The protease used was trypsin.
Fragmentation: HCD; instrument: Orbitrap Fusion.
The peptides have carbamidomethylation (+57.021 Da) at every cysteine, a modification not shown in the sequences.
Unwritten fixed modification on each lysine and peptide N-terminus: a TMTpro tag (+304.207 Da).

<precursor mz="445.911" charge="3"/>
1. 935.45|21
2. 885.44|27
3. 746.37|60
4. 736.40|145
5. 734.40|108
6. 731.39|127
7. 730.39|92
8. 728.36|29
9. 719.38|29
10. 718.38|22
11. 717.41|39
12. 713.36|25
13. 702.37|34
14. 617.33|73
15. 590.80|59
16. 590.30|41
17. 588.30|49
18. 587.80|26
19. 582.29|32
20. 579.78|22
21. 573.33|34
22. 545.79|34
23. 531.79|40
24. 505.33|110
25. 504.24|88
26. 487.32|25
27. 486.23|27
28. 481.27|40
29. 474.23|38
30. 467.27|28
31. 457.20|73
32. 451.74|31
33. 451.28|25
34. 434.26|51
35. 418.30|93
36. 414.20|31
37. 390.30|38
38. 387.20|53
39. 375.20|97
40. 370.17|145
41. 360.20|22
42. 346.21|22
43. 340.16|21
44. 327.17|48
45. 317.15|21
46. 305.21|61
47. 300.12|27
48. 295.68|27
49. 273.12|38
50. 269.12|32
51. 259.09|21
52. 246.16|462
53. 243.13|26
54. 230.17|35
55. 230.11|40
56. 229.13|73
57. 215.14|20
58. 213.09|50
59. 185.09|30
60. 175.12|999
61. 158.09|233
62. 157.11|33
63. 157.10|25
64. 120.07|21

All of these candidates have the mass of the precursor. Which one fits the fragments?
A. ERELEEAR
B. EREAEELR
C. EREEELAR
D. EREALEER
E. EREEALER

ERELEEAR, option A.

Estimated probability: 0.99
Annotated peaks: y1-H2O (157.11) | y1-NH3 (158.09) | y1 (175.12) | int(EL-CO) (215.14) | y2-NH3 (229.13) | int(EL) (243.13) | y2 (246.16) | int(EE) (259.09) | b2^2 (295.68) | intact tag (305.21) | b3^2 (360.20) | y3 (375.20) | b1 (434.26) | y7^2 (451.74) | b5^2 (481.27) | y4-H2O (486.23) | y4 (504.24) | b6^2 (545.79) | b2-NH3 (573.33) | y5 (617.33) | b3-NH3 (702.37) | y6-H2O (728.36) | y6 (746.37) | y7-NH3 (885.44)